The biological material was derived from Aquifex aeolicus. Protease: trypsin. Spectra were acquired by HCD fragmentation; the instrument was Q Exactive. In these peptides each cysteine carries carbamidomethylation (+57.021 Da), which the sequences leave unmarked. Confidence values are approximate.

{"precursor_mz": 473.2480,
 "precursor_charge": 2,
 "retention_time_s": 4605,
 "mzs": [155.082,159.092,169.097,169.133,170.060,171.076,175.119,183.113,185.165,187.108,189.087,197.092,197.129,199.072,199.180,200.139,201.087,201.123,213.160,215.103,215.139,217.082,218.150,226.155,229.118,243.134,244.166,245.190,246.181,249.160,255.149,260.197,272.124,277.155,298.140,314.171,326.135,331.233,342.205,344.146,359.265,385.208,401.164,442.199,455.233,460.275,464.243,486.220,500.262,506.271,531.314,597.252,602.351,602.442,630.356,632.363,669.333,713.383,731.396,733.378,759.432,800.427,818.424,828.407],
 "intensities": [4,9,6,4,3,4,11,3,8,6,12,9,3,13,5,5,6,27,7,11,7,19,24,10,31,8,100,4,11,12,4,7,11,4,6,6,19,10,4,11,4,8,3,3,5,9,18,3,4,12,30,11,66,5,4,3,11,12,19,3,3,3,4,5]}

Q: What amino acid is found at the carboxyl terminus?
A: K = lysine.

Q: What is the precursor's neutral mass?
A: 944.481 Da, which is the difference m/z − 1.00728 multiplied by 2.

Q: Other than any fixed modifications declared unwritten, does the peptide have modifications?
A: Yes: formylation on the N-terminus.

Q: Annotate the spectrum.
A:
mz,ion
218.150,y2
331.233,y3
460.275,y4
531.314,y5
602.351,y6
731.396,y7
818.424,y8
215.103,b2
344.146,b3
486.220,b5
200.139,y2-H2O
201.123,y2-NH3
713.383,y7-H2O
197.092,b2-H2O
326.135,b3-H2O
597.252,b6-H2O
187.108,a2
464.243,prec-H2O²⁺
189.087,int. SE-CO
199.072,int. SE-H2O
201.087,int. EA
215.139,int. EI-CO
217.082,int. SE
243.134,int. EI
272.124,int. EAA
314.171,int. AEI
385.208,int. AAEI
401.164,int. EAAE

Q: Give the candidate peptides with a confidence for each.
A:
- [Formyl]-VSEAAEIAK, probable, 85%

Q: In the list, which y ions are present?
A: y2, y3, y4, y5, y6, y7 and y8.

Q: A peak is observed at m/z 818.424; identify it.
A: What appears at m/z 818.424 is y8, namely the last 8 residues (SEAAEIAK), charge 1+.

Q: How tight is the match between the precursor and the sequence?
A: Error 0.0 ppm vs. calculated m/z 473.2480.

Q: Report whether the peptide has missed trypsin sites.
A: No site was missed.